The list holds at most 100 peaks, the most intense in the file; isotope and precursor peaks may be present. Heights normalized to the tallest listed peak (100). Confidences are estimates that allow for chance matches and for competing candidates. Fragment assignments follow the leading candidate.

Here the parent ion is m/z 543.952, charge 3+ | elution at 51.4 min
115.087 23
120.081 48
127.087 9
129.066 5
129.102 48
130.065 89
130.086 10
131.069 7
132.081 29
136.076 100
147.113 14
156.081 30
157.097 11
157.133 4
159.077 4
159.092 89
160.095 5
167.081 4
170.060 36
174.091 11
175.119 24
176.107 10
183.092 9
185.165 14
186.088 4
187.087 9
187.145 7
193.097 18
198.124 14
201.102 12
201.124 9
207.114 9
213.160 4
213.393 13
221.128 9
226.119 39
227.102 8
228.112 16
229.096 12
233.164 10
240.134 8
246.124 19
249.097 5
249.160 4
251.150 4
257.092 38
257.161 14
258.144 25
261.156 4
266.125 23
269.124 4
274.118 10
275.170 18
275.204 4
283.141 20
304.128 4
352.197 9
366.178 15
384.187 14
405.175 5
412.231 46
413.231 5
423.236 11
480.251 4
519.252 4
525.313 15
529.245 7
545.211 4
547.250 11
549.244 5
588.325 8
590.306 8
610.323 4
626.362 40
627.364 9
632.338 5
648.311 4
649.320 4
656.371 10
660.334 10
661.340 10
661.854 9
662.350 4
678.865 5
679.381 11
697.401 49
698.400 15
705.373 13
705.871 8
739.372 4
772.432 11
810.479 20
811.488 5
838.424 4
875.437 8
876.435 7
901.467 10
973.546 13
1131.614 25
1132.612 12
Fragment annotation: 147.113 y1; 275.170 y2; 412.231 y3; 525.313 y4; 626.362 y5; 697.401 y6; 810.479 y7; 973.546 y8; 1131.614 y10; 678.865 y12^2+; 274.118 b2; 129.102 y1-18; 130.086 y1-17; 257.161 y2-18; 258.144 y2-17; 679.381 y6-18; 246.124 a2; 283.141 int(PQG); 352.197 int(TLH); 384.187 int(PQGT); 423.236 int(ATLH); 547.250 int(PQGTY); 660.334 int(PQGTYL); 136.076 immonium Y; 159.092 immonium W; 160.095 immonium W M+1; 413.231 y3 M+1; 627.364 y5 M+1; 698.400 y6 M+1; 811.488 y7 M+1; 1132.612 y10 M+1
Best match: WSPQGTYLATLHQK
ID confidence: 0.99
Lower-ranked matches: nothing close
Molecular formula: C75H112N20O21
Monoisotopic mass: 1628.8311 Da
Matched intensity: 45%
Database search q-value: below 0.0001
From protein: Eukaryotic translation initiation factor 3 subunit B (DPMN_035275, A0A9D4M701)
Residues: 229-242
Protein's organism: Dreissena polymorpha
Neutral mass: 1628.834 Da
Stretches of unproven order: W1-S2, P3-Q4, G5-T6

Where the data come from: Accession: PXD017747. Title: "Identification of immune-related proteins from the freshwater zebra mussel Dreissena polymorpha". The sample derives from Dreissena polymorpha. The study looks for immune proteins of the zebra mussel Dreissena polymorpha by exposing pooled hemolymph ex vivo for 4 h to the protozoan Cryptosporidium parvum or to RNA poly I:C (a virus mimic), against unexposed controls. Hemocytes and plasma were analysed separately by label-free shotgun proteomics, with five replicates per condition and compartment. Enzyme: trypsin. Acquisition was done on Q Exactive HF.